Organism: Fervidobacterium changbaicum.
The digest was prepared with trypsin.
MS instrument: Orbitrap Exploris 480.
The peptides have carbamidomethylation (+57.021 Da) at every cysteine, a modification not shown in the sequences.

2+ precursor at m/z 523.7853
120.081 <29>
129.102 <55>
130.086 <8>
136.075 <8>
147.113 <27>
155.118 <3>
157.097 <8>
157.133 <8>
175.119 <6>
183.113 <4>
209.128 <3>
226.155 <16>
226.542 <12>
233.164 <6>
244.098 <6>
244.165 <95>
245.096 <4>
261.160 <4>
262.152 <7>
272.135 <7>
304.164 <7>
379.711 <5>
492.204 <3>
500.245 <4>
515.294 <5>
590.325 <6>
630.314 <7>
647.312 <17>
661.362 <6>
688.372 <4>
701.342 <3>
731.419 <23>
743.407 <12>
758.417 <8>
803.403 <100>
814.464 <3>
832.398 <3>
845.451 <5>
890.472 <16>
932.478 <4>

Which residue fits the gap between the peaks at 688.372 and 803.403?
The residue matching the gap of 115.031 is aspartate (D), residue mass 115.027.

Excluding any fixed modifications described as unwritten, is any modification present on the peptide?
No, none to report.

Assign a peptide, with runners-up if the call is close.
* GVFLDRDPK	0.99

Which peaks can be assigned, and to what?
803.403  b7
244.165  y2
129.102  a2
120.081  immonium F
147.113  y1
226.155  y2-H2O
890.472  y7
743.407  y6
157.097  b2
130.086  y1-NH3
272.135  int. DR
630.314  y5
304.164  b3
233.164  int. FL-CO
515.294  y4
688.372  b6
261.160  int. FL
500.245  int. LDRD

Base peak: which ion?
Ion: b7. m/z: 803.403. Corresponds to the first 7 residues (GVFLDRD), charge 1+.

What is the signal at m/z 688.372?
m/z 688.372: b6, the first 6 residues (GVFLDR), charge 1+.

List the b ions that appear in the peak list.
b2, b3, b6 and b7.